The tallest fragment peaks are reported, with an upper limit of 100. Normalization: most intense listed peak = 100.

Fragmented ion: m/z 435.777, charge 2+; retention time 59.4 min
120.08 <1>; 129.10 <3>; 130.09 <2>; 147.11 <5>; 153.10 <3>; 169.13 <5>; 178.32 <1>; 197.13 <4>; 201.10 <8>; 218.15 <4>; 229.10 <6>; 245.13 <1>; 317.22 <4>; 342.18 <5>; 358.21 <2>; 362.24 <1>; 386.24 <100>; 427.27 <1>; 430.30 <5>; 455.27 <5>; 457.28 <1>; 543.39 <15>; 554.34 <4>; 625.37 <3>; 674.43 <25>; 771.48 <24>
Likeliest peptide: VPMLLVAK 0.99
Calculated mass: 869.5408 Da | Explained intensity: 97% | Bonds covered: 7 of 7 | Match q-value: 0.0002 | Measured neutral mass: 869.539 Da
Fragment ions: y1-H2O at 129.10 | y1-NH3 at 130.09 | y1 at 147.11 | a2 at 169.13 | b2 at 197.13 | internal PM-CO at 201.10 | y2 at 218.15 | internal PM at 229.10 | internal ML at 245.13 | y3 at 317.22 | internal PML at 342.18 | internal MLL at 358.21 | y7^2 at 386.24 | y4 at 430.30 | internal PMLL at 455.27 | internal MLLV at 457.28 | y5 at 543.39 | b5 at 554.34 | internal PMLLVA at 625.37 | y6 at 674.43 | y7 at 771.48

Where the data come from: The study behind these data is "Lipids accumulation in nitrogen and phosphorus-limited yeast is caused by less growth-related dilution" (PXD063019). Organisms in this study: Yarrowia lipolytica and Rhodotorula toruloides. Recorded for this sample: strain: IFO0880; material: cells; method: label-free data-dependent acquisition, Orbitrap Fusion Lumos. For digestion, trypsin was used. Fragment ions were generated by HCD.